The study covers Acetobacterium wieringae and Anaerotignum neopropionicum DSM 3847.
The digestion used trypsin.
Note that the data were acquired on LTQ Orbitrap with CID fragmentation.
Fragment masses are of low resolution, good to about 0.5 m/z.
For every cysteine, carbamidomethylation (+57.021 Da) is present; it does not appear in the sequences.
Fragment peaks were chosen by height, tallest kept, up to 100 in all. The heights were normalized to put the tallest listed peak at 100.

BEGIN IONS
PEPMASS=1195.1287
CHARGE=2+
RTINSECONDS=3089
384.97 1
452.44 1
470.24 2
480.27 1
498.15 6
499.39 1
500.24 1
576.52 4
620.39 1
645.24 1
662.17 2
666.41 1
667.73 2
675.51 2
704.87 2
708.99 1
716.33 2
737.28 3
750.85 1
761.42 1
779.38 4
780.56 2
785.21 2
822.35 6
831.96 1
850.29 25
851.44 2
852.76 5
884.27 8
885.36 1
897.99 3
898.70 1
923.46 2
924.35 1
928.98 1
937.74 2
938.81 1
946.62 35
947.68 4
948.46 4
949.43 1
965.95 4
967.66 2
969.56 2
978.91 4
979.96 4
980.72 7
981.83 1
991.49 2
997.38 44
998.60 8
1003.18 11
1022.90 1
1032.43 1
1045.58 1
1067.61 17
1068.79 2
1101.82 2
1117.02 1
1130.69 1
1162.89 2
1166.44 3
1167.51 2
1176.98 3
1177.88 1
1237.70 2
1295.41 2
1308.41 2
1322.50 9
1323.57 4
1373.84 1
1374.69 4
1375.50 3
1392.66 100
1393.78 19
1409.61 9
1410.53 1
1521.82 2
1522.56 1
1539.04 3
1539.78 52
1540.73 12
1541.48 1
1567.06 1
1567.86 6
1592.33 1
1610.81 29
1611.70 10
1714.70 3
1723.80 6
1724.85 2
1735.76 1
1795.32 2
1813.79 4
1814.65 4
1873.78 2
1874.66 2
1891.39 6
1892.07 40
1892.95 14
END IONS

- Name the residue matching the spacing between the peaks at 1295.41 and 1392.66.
  Delta = 97.25; match: proline (P) (residue mass 97.05).

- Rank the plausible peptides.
  ADVVLPALAFPEVSGTFVNTEGR
Certainty: high

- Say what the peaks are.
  {"822.35": "y7+", "1067.61": "y10+", "1166.44": "y11+", "1295.41": "y12+", "1392.66": "y13+", "1539.78": "y14+", "1610.81": "y15+", "1723.80": "y16+", "897.99": "y17++", "1892.07": "y18+", "946.62": "y18++", "1003.18": "y19++", "498.15": "b5+", "779.38": "b8+", "850.29": "b9+", "997.38": "b10+", "1322.50": "b13+", "1409.61": "b14+", "1567.86": "b16+", "1714.70": "b17+", "1813.79": "b18+", "1374.69": "y13-H2O+", "1521.82": "y14-H2O+", "1873.78": "y18-H2O+", "780.56": "b8+ M+1", "851.44": "b9+ M+1", "1068.79": "y10+ M+1", "1167.51": "y11+ M+1", "1323.57": "b13+ M+1", "1375.50": "y13-H2O+ M+1", "1393.78": "y13+ M+1", "1410.53": "b14+ M+1", "1540.73": "y14+ M+1", "1611.70": "y15+ M+1", "1724.85": "y16+ M+1", "1814.65": "b18+ M+1", "1874.66": "y18-H2O+ M+1", "1892.95": "y18+ M+1"}

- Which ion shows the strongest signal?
  At m/z 1392.66 the ion is y13+, which denotes the last 13 residues (PEVSGTFVNTEGR), charge 1+.

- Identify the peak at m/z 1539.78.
  The peak at m/z 1539.78 is the ion y14+, which here means the last 14 residues (FPEVSGTFVNTEGR), charge 1+.

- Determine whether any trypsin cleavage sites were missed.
  No.

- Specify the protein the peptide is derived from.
  FAD-dependent oxidoreductase (LNN31_11330, A0ABY6HCT5, Acetobacterium wieringae), residues 1046 to 1068; it is shared, with other genes numbering 2.